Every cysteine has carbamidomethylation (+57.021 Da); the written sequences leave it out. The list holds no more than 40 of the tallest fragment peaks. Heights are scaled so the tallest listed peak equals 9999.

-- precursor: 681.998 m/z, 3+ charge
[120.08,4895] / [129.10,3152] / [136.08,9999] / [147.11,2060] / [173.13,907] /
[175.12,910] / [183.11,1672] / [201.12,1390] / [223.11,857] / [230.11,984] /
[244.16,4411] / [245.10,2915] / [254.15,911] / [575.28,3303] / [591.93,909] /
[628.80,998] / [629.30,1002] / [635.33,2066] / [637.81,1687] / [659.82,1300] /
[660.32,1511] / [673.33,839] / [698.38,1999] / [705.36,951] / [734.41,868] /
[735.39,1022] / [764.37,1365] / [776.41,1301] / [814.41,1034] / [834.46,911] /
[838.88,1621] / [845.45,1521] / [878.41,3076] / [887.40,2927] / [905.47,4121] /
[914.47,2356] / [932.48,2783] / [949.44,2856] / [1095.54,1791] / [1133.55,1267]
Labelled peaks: y1 +K = 147.11, y2 +P = 244.16, y5 +MM(ox)I = 635.33, y6 +E = 764.37, y7 +N = 878.41, y8 +A = 949.44, b6 = 698.38, b7 +F = 845.45, b8 +S = 932.48, b9 +Y = 1095.54, y1-H2O = 129.10, y7-CH4SO = 814.41, b2-NH3 = 183.11, b8-H2O = 914.47, b10-NH3^2+ = 575.28, immonium F = 120.08, immonium Y = 136.08
Candidate: KALQEQFSYANEMM(ox)IPK
Match confidence: 60%
Other possibilities: KALQEQFSYANEM(ox)MIPK (35%)
Measured neutral mass: 2042.972 Da

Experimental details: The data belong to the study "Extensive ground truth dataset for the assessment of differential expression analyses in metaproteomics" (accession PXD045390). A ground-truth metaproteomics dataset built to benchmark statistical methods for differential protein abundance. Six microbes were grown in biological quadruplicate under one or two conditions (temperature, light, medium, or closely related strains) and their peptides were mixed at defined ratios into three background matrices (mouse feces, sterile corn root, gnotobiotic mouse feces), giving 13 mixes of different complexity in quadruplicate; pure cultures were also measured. Proteolysis: trypsin. Spectra were recorded on Orbitrap Exploris 480 using HCD fragmentation.